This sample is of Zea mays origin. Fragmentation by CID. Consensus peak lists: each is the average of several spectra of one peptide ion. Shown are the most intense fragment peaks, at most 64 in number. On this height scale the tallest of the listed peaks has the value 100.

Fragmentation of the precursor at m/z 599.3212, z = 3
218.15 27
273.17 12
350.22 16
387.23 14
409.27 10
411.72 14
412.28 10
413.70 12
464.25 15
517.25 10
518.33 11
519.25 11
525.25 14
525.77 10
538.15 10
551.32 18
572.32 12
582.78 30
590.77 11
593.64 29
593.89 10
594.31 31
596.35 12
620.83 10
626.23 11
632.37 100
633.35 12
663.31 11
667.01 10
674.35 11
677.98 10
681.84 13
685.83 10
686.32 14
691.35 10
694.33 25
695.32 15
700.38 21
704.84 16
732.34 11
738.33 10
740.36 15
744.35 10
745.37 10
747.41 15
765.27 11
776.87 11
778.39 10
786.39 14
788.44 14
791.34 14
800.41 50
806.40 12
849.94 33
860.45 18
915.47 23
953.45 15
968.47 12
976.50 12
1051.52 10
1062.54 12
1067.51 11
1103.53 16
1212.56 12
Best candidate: PVIVHFENNNPFAVAK [firm]
Formula: C84H126N22O22
Calculated mass: 1794.9417 Da
Backbone bonds with an ion: 11 of 15
Stretches of unproven order: I3-V4, H5-F6, P11-F12, A15-K16
Peak assignments: y2 218.15, IVH internal 350.22, b4 409.27, b7^2+ 411.72, b9-NH3^2+ 517.25, b9^2+ 525.77, b10^2+ 582.78, prec-NH3^3+ 593.64, y6 632.37, y12-NH3^2+ 685.83, y12-NH3^2+ M+1 686.32, y12^2+ 694.33, b12^2+ 704.84, b13^2+ 740.36, y14^2+ 800.41, y15^2+ 849.94, y8 860.45, y10 1103.53